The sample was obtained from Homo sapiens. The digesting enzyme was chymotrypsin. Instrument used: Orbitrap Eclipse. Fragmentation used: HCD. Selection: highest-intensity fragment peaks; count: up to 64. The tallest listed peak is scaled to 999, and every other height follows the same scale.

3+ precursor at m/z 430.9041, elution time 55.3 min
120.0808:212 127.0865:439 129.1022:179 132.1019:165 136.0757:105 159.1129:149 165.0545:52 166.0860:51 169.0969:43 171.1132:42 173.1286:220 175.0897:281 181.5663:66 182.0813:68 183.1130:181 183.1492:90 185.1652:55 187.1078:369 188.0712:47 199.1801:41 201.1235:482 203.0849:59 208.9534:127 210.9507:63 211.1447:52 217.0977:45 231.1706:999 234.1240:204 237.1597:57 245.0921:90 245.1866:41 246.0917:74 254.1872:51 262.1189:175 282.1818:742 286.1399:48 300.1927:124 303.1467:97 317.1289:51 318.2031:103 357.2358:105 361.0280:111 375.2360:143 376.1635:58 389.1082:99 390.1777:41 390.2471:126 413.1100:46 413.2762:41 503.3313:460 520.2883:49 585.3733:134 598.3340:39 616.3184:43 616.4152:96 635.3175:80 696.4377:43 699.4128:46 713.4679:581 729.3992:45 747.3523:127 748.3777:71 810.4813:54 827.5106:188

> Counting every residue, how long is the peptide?
11 residues.

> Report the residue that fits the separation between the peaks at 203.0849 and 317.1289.
The observed gap, 114.0440, agrees with the residue mass of asparagine (N), 114.0429.

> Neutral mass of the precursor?
In daltons, 1289.690, from (m/z − 1.00728) × 3.

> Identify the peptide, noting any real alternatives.
AMNFNPIISRK
Probability: 99%

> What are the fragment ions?
390.2471 [y3] | 503.3313 [y4] | 616.4152 [y5] | 713.4679 [y6] | 357.2358 [y6(2+)] | 827.5106 [y7] | 203.0849 [b2] | 317.1289 [b3] | 129.1022 [y1-H2O] | 696.4377 [y6-NH3] | 810.4813 [y7-NH3] | 175.0897 [a2] | 376.1635 [int(NFN)] | 120.0808 [Imm-F]

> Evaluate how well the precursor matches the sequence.
The m/z should be 430.9044 in theory, so the error is -0.7 ppm.

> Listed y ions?
y3, y4, y5, y6 and y7.

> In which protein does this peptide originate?
NAD(P)H dehydrogenase [quinone] 1 (NQO1, P15559), residues 44 to 54.

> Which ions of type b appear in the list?
b2 and b3.